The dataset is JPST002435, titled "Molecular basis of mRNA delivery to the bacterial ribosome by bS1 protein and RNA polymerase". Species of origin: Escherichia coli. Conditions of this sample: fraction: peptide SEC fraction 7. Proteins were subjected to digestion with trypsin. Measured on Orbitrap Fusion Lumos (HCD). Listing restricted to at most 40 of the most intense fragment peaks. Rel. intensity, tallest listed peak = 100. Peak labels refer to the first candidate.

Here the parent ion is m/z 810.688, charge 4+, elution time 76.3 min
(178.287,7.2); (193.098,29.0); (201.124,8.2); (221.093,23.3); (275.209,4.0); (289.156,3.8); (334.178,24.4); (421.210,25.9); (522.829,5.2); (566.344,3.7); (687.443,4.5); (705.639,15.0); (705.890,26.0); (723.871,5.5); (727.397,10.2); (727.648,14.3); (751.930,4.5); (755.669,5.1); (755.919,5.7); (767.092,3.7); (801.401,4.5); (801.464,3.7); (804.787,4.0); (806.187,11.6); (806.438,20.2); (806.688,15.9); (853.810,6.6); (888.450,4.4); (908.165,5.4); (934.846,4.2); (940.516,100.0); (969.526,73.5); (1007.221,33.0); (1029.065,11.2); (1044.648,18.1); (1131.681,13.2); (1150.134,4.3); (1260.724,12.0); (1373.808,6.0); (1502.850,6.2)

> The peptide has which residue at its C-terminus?
Lysine, i.e. K.

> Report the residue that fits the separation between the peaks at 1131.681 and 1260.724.
The gap comes to 129.043. The residue that fits is glutamate (E), residue mass 129.043.

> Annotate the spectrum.
y2 +KK	275.209
y6	687.443
y9 +PFI	1044.648
y9^2+	522.829
y10 +S	1131.681
y10^2+	566.344
y11 +E	1260.724
y12 +L	1373.808
y13 +E	1502.850
y13^2+	751.930
y14^2+ +V	801.464
y19^2+	1029.065
y21^2+ +NK	1150.134
y21^3+	767.092
y22^3+ +I	804.787
y23^3+ +F	853.810
y24^3+ +Y	908.165
y25^3+ +P	940.516
y26^3+ +S	969.526
y26^4+	727.397
y27^3+ +L	1007.221
y27^4+	755.669
b2 +GY	221.093
b3 +L	334.178
b4 +S	421.210
a2	193.098
prec-18^4+	806.187
prec-17^4+	806.438
internal-LS	201.124
y26^4+ 13C	727.648
y27^4+ 13C	755.919
prec-17^4+ 13C	806.688

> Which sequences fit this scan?
GYLSPYFINKPETGAVELESPFILLADKK
Estimated confidence: secure
Close rivals: none